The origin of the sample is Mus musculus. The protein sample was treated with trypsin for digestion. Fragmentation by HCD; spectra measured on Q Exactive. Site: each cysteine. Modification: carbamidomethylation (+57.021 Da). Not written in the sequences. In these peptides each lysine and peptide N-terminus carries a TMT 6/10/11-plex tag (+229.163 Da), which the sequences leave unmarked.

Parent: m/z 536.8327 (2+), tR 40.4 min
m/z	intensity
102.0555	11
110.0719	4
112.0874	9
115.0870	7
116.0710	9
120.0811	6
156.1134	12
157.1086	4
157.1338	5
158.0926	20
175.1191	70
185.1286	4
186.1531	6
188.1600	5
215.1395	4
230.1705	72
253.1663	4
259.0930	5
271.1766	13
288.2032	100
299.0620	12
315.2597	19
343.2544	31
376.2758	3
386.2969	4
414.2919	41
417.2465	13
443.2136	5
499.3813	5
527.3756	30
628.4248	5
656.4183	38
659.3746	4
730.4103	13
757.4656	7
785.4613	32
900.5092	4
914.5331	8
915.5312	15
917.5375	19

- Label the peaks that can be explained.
    102.0555 E immonium
  112.0874 R-NH3 immonium
  157.1086 y1-H2O
  157.1338 AI-CO internal
  158.0926 y1-NH3
  175.1191 y1
  185.1286 AI internal
  230.1705 intact tag
  259.0930 EE internal
  271.1766 y2-NH3
  288.2032 y2
  315.2597 a1
  343.2544 b1
  386.2969 a2
  414.2919 b2
  417.2465 y3
  443.2136 AIEE internal
  499.3813 a3
  527.3756 b3
  628.4248 a4
  656.4183 b4
  659.3746 y5
  730.4103 y6
  757.4656 a5
  785.4613 b5

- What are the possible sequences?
  IAIEEIR, probability 85%; alternatively LALEELR, probability 15%

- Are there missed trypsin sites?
  No.